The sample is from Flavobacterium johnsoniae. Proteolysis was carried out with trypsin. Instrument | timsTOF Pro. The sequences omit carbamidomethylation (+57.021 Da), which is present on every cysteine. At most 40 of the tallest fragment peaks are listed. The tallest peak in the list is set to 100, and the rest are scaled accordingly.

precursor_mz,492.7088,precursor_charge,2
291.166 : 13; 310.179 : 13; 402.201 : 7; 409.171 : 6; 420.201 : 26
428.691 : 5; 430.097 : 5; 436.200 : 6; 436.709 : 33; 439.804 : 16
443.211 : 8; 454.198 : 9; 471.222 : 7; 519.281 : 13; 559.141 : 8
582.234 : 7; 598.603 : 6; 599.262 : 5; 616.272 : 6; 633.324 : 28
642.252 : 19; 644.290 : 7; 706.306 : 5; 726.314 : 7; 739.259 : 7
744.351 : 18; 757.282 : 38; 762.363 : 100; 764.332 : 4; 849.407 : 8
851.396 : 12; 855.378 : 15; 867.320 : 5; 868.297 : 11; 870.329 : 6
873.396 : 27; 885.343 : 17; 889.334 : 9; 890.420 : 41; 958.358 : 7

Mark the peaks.
310.179 y2
642.252 y5
739.259 y6-H2O
757.282 y6
867.320 y7-H2O
868.297 y7-NH3
885.343 y7

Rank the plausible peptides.
VQDGCDYK
ID confidence: 0.99

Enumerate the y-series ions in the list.
y2, y5, y6 and y7.

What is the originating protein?
Threonylcarbamoyladenosine tRNA methylthiotransferase MtaB (SAMN05444388_102621, A0A1M6WJM0), residues 150 to 157; it is shared, with other genes numbering 1.

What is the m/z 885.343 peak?
Ion y7 is the peak at m/z 885.343: the last 7 residues (QDGCDYK), charge 1+.

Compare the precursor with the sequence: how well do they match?
Using the theoretical m/z of 492.7082, one obtains an error of +1.2 ppm.